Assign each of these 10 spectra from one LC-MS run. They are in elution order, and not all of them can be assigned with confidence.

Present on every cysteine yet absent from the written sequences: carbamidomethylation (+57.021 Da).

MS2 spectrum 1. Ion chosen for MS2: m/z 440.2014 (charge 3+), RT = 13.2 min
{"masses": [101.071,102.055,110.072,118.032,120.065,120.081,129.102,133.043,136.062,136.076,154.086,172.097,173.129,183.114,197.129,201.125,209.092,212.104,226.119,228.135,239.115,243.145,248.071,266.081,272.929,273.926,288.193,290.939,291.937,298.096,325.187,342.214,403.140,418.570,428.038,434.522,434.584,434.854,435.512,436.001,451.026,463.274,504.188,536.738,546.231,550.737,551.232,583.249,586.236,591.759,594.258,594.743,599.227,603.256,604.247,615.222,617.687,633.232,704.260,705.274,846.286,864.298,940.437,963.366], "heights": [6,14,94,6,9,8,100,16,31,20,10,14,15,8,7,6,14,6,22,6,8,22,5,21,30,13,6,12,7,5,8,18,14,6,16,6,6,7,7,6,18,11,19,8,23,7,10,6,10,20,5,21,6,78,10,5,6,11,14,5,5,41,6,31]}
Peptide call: LNKVCAETHCS (confidence 99%)
Calculated mass: 1317.5806 Da
Backbone bonds with an ion: 8 of 10
Protein's organism: Homo sapiens
Marked peaks: 110.072 [immonium H]; 603.256 [y10(2+)]; 864.298 [y7]; 963.366 [y8]; 546.231 [y9(2+)]; 266.081 [y2]; 594.743 [y10-17(2+)]; 504.188 [y4]; 342.214 [internal NKV]; 133.043 [immonium C(cam)]; 403.140 [y3]; 102.055 [immonium E]; 633.232 [y5]; 434.854 [precursor-17(3+)+i]; 228.135 [b2]; 434.522 [precursor-17(3+)]; 615.222 [y5-18]; 248.071 [y2-18]; 846.286 [y7-18]

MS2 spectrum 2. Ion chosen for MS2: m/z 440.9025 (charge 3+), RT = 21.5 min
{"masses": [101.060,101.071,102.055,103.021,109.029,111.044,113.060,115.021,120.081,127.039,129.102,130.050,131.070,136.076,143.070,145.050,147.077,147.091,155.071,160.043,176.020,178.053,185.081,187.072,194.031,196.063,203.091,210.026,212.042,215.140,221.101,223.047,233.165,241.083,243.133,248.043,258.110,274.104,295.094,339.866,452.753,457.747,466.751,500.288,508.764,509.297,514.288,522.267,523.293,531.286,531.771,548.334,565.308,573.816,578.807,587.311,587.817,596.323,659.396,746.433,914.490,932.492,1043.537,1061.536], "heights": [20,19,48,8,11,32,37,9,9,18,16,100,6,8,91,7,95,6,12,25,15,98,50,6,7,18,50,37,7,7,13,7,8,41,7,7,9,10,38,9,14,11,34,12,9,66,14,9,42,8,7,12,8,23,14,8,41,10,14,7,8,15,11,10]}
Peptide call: LFRGGKSGELEQ (confidence 90%)
Calculated mass: 1319.6834 Da
Backbone bonds with an ion: 5 of 11
Protein's organism: Homo sapiens
Marked peaks: 130.050 [y1-17]; 147.077 [y1]; 102.055 [immonium E]; 523.293 [b10(2+)]; 587.817 [b11(2+)]; 466.751 [b9(2+)]; 101.071 [immonium Q]; 932.492 [b9]; 514.288 [b10-18(2+)]; 578.807 [b11-18(2+)]; 659.396 [b6]; 457.747 [b9-18(2+)]; 274.104 [internal SGE]; 522.267 [y10-17(2+)]; 258.110 [y2-18]; 120.081 [immonium F]; 914.490 [b9-18]; 233.165 [a2]; 746.433 [b7]

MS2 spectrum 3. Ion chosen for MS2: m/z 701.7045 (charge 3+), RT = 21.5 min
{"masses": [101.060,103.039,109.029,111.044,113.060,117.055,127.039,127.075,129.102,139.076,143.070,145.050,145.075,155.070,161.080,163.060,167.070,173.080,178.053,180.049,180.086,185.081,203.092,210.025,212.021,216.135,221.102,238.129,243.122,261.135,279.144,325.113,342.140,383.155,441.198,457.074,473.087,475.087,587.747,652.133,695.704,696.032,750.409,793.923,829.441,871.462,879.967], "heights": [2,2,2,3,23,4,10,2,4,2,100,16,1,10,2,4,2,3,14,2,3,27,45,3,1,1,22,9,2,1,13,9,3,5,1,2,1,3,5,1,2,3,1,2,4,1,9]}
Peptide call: (+42.01)-SSKTASTNNIAQARRTVQQ (confidence 60%)
Marked peaks: 879.967 [y16(2+)]; 829.441 [y15(2+)]; 696.032 [precursor-17(3+)]; 793.923 [y14(2+)]; 695.704 [precursor-18(3+)]; 750.409 [y13(2+)]; 871.462 [y16-17(2+)]

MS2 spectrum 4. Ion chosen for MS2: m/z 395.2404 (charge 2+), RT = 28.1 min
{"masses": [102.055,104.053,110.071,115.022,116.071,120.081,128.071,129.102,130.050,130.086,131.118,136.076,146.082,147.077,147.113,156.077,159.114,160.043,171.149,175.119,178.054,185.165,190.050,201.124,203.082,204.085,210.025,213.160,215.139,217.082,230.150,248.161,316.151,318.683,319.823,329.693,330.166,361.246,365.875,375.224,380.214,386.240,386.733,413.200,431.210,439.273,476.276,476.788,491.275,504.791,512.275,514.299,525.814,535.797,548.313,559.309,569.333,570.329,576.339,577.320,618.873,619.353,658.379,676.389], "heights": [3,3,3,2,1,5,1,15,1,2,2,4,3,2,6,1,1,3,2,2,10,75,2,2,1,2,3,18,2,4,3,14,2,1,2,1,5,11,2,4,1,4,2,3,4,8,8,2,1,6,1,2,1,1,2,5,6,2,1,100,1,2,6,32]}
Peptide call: no confident match

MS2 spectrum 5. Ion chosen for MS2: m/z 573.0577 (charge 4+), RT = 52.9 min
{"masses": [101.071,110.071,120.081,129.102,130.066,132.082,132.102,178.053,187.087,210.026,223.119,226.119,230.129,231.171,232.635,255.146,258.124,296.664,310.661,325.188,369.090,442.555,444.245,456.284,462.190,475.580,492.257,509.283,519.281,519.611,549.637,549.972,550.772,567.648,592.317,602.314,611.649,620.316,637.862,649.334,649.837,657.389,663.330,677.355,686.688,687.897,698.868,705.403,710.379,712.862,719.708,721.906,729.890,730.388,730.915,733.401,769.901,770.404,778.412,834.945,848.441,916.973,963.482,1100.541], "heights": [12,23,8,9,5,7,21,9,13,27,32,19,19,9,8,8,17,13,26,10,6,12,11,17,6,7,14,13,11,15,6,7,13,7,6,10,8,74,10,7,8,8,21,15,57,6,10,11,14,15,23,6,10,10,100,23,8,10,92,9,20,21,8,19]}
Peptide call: QPTHKLYAGQVGYLIAGMKDV (confidence 85%)
Calculated mass: 2288.1987 Da
Backbone bonds with an ion: 6 of 20
Protein's organism: Homo sapiens
Marked peaks: 620.316 [y6]; 310.661 [y6(2+)]; 733.401 [y7]; 110.071 [immonium H]; 226.119 [b2]; 519.611 [b14(3+)]; 492.257 [y4]; 296.664 [b5(2+)]; 101.071 [a1]; 705.403 [b6]; 770.404 [b14-17(2+)]; 769.901 [b14-18(2+)]; 592.317 [b5]

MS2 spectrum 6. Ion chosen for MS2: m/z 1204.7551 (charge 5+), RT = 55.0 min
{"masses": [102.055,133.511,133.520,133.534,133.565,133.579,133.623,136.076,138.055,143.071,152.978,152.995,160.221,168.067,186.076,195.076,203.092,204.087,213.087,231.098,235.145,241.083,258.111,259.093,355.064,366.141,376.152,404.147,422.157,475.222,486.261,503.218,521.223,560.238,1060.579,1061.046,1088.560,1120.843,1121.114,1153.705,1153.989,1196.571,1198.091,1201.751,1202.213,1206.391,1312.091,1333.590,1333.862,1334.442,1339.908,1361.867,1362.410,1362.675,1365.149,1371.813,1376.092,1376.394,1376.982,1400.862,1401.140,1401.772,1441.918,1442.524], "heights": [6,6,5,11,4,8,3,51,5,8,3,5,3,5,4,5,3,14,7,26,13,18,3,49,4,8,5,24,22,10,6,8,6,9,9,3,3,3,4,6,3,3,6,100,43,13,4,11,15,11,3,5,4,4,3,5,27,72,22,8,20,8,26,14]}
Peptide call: no confident match

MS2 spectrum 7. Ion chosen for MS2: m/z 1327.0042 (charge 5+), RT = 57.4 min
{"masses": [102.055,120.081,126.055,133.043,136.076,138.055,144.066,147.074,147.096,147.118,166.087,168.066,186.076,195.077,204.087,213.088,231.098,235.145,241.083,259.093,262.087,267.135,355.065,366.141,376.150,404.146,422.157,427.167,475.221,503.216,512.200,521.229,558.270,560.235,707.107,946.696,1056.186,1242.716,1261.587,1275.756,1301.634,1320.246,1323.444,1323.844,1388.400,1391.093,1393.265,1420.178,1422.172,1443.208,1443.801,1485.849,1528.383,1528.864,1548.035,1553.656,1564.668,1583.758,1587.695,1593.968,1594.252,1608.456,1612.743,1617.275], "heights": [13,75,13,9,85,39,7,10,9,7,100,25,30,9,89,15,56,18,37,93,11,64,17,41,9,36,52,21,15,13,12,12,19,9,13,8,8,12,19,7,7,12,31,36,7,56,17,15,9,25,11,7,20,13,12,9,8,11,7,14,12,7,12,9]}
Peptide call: no reliable match

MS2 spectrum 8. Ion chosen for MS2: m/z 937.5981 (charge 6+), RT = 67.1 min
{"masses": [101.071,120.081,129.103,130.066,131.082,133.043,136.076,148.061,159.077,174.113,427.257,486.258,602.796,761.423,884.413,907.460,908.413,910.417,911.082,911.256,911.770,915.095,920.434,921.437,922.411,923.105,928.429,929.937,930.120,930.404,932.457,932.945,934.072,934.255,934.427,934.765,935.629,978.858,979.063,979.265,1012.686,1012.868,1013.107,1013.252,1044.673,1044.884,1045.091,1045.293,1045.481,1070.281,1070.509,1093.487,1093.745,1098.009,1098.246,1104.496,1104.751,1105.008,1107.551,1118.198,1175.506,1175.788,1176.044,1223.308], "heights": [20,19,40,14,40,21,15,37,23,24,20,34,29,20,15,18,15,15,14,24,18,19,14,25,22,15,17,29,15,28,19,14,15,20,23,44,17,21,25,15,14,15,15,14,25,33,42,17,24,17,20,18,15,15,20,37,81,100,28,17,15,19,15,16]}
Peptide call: unidentified

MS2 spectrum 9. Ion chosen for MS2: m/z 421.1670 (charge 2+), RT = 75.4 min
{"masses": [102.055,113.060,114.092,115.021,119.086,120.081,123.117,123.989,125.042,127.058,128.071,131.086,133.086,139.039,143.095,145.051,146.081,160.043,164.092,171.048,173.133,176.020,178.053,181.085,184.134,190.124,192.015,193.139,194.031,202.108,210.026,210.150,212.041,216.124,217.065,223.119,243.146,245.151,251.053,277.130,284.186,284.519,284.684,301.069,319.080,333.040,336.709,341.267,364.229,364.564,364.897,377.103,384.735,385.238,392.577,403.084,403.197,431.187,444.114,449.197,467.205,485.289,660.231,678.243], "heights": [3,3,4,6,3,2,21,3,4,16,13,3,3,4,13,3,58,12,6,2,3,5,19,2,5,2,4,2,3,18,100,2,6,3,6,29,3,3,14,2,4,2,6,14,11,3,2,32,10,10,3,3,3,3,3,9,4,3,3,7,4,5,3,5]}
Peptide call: unassigned

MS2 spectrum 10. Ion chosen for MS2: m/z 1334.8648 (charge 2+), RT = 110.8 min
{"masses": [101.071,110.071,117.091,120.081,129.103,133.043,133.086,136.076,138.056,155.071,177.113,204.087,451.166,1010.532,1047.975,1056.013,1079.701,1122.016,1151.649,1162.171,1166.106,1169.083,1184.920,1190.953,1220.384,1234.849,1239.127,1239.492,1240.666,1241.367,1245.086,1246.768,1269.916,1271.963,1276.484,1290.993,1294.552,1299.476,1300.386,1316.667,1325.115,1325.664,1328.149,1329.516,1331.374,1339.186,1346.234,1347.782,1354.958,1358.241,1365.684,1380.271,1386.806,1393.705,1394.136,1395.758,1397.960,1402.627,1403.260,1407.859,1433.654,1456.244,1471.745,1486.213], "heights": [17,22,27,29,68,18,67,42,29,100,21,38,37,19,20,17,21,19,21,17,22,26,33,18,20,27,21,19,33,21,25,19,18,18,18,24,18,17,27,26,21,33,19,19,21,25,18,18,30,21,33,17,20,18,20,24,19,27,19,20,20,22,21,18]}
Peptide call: no reliable match

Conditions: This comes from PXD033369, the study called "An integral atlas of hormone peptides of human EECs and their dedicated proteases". The sample was sourced from Homo sapiens. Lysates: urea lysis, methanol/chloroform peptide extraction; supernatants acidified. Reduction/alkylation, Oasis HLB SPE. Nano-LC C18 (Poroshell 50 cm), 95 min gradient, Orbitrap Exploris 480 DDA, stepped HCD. The samples were not digested with a protease. These spectra were measured on Orbitrap Exploris 480.